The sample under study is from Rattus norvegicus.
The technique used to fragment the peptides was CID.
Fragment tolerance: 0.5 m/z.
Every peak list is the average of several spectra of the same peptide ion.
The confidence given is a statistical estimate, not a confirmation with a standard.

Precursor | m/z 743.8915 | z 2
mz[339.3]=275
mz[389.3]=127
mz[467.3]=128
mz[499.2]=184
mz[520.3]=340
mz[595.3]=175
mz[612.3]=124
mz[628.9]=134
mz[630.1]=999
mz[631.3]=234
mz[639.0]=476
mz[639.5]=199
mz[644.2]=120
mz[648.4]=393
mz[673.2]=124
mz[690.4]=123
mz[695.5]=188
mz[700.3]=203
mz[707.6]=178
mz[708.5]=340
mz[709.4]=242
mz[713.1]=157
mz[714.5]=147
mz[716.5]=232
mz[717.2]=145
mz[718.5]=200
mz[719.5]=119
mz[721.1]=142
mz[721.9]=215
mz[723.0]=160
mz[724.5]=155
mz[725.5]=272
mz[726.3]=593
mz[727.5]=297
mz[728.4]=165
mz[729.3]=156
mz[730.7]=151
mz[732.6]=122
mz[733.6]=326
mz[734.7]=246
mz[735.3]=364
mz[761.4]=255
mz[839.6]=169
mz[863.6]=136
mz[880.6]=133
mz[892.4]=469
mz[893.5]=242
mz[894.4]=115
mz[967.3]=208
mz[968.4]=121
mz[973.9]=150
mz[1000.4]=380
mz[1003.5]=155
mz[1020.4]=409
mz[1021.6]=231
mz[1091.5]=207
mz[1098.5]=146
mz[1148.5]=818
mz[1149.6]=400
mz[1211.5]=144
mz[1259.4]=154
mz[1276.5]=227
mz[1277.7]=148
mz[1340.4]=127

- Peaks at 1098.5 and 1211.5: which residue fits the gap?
  Gap of 113.0 observed, consistent with residue mass 113.1 for leucine or isoleucine (L/I).

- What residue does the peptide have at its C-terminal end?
  The residue is lysine (K).

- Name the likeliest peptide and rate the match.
  PLQGAQMLQMLEK (confidence 99%)

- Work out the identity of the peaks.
  339.3 b3, 389.3 y3, 467.3 b5, 520.3 y4, 595.3 b6, 639.0 y11^2, 648.4 y5, 695.5 y12^2, 726.3 b7, 735.3 p-H2O^2, 761.4 y6, 892.4 y7, 893.5 y7+i, 967.3 b9, 968.4 b9+i, 1020.4 y8, 1021.6 y8+i, 1091.5 y9, 1098.5 b10, 1148.5 y10, 1149.6 y10+i, 1211.5 b11, 1276.5 y11, 1277.7 y11+i